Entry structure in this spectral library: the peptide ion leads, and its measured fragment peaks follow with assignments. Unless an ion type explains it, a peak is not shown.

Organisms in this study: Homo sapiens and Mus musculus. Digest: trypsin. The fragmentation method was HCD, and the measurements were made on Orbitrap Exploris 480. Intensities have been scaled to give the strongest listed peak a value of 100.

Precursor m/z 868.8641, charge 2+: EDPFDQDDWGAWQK
  120.08 (52) F immonium
  129.10 (54) y1-H2O
  159.09 (63) W immonium
  217.13 (97) int(PF-CO)
  245.08 (49) b2
  245.13 (62) int(PF)
  360.15 (100) int(DPF)
  461.25 (83) y3
  589.30 (62) y5
  746.83 (81) y12²⁺
  775.39 (56) y6
  1005.44 (66) y8
  1133.49 (43) y9
  1248.53 (97) y10
Estimated probability: 99%

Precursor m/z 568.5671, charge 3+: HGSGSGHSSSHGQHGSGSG
  145.06 (24) y2-H2O
  163.07 (23) y2
  195.09 (100) b2
  282.12 (13) b3
  310.63 (44) b7²⁺
  354.15 (21) b8²⁺
  388.66 (34) b9-H2O²⁺
  465.19 (28) b6-H2O
  483.20 (48) b6
  501.20 (35) y6
  538.23 (20) b12²⁺
  562.56 (18) precursor-H2O³⁺
  562.90 (33) precursor-NH3³⁺
  593.25 (23) b13-H2O²⁺
  602.25 (58) b13²⁺
  686.28 (33) y8
  774.82 (28) y18-H2O²⁺
  783.81 (31) y18²⁺
  823.34 (22) y9
  997.40 (15) y11
  1084.44 (24) y12
  1203.50 (20) b13
Estimated probability: 99%

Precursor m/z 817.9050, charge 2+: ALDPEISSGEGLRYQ
  136.08 (5) Y immonium
  147.08 (4) y1
  157.13 (19) a2
  185.13 (10) b2
  199.11 (14) int(PE-CO)
  213.09 (6) int(DP)
  227.10 (46) int(PE)
  300.16 (11) b3
  340.19 (13) int(PEI)
  342.13 (18) int(DPE)
  427.22 (6) int(PEIS)
  466.24 (9) y3
  526.25 (10) b5
  636.35 (17) y5
  639.34 (7) b6
  668.33 (20) y12²⁺
  765.39 (4) y6
  822.41 (19) y7
  909.45 (29) y8
  996.47 (100) y9
  1109.56 (37) y10
  1238.60 (12) y11
  1335.65 (34) y12
  1450.66 (5) y13
Estimated probability: 99%